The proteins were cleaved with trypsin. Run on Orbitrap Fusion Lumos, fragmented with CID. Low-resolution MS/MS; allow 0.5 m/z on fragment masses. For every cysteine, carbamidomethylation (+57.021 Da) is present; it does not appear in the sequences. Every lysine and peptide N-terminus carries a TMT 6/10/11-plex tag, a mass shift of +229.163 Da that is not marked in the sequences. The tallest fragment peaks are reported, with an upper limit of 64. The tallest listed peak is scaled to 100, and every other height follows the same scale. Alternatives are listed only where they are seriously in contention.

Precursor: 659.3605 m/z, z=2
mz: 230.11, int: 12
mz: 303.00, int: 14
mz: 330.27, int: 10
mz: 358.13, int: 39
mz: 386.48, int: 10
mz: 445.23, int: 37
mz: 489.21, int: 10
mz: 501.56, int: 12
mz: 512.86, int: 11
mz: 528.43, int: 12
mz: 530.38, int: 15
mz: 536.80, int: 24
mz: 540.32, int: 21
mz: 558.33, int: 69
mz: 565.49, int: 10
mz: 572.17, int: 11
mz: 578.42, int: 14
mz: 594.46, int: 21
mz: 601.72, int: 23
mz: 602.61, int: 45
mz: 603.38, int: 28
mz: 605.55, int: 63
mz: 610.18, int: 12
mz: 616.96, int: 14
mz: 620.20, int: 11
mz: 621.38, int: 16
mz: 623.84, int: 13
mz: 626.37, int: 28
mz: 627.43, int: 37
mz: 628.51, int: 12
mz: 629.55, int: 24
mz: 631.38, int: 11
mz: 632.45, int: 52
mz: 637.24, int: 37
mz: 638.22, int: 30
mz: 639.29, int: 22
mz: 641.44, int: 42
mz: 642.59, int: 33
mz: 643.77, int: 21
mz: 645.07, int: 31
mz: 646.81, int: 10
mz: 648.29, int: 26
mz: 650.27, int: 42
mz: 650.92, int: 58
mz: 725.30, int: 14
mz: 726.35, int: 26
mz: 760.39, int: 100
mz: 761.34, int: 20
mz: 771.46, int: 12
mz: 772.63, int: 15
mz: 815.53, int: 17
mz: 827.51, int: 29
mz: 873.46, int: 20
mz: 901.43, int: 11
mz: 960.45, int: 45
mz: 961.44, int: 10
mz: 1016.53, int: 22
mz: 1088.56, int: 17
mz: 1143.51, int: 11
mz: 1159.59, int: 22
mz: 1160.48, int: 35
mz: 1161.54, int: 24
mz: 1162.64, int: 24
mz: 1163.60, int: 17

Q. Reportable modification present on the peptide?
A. No reportable modification.

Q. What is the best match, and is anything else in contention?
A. QSIPATMNAR
How sure: very high

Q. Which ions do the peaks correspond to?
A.
ion	m/z
a1	330.27
b1	358.13
b2	445.23
a3	530.38
b3-18	540.32
b3	558.33
a4	627.43
p-18^2	650.27
b5	726.35
y7	760.39
y7+i	761.34
b6	827.51
y8	873.46
y9	960.45
y9+i	961.44
b9	1143.51